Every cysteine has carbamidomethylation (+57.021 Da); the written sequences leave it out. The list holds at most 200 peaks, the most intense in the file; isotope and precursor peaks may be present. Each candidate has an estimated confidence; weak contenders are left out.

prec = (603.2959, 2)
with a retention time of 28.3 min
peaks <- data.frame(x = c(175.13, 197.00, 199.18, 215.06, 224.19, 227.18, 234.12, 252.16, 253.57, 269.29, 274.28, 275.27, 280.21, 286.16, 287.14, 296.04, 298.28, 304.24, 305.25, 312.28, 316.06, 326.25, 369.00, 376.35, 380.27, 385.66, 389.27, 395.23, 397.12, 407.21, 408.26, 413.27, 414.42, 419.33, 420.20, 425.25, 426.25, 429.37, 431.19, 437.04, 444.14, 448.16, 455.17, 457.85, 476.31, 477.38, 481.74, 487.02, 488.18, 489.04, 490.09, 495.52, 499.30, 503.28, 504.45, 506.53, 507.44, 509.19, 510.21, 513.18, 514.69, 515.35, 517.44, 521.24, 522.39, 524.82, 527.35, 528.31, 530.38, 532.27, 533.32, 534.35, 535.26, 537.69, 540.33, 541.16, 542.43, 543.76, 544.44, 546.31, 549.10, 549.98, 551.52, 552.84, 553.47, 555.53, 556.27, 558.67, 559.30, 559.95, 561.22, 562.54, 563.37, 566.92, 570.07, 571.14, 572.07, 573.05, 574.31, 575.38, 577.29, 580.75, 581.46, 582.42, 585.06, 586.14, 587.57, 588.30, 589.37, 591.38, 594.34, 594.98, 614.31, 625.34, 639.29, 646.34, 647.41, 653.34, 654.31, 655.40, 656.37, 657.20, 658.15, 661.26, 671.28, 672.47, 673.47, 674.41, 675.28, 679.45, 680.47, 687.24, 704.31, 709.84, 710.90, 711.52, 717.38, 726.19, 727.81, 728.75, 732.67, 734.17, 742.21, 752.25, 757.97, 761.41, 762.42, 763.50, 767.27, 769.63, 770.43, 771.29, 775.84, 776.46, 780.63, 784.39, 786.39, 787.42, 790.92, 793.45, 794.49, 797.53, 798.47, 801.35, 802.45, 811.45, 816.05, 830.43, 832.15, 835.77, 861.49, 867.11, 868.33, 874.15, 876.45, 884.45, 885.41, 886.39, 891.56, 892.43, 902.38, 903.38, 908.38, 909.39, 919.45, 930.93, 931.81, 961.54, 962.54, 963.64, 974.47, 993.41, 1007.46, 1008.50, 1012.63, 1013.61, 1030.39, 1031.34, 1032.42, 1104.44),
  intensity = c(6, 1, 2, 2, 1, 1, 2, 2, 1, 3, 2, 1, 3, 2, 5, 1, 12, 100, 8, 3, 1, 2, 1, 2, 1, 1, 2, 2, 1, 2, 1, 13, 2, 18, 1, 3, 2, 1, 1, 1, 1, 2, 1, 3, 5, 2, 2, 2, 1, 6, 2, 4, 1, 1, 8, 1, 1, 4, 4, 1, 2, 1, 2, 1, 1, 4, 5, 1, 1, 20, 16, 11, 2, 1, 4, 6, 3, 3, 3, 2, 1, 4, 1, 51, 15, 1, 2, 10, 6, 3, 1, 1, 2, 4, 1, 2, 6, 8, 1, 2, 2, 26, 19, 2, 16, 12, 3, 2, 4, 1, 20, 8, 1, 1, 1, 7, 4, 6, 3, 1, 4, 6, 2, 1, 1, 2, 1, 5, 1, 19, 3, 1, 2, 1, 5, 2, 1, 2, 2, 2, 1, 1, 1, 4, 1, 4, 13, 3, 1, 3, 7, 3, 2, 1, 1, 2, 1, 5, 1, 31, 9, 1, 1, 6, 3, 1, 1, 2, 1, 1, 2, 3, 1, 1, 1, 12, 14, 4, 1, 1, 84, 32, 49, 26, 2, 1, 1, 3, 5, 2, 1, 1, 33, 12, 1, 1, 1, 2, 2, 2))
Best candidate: TPVDNFIDER
Confidence: 0.99
Next best: none close
Mods: none
Theoretical neutral mass: 1204.5724 Da
Precursor mass error: +4.0 ppm
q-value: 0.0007
Protein match: Cilia- and flagella-associated protein 36 (Tb10.70.1130, Q38B23)
Position in protein: 21-30
Protein's organism: Trypanosoma brucei
Stretches of unproven order: none
Annotated peaks:
304.24  y2
902.38  b8
552.84  y9 2+
908.38  y7
1007.46  y8
903.38  b8 M+1
793.45  y6
909.39  y7 M+1
594.34  parent-H2O 2+
532.27  y4
679.45  y5
419.33  y3
885.41  b8-NH3
413.27  b4
884.45  b8-H2O
1008.50  y8 M+1
298.28  b3
794.49  y6 M+1
504.45  y8 2+
770.43  b7-NH3
175.13  y1
674.41  b6
527.35  b5
787.42  b7
510.21  b5-NH3
886.39  b8-NH3 M+1
656.37  b6-H2O
509.19  b5-H2O
280.21  b3-H2O
771.29  b7-NH3 M+1
680.47  y5 M+1
395.23  b4-H2O
286.16  y2-H2O
414.42  b4 M+1
420.20  y3 M+1
675.28  b6 M+1
528.31  b5 M+1

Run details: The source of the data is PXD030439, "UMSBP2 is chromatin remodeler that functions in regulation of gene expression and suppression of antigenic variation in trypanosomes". Biological source: Trypanosoma brucei. Sample conditions: material: cell lysate; treatment: affinity pull-down with TbUMSBP2 bait; extract: high-salt eluate, SDS-PAGE gel band, tryptic digest. The protease here was trypsin. How were the spectra acquired? On LTQ Orbitrap, using CID. Expect fragment mass errors of up to 0.5 m/z.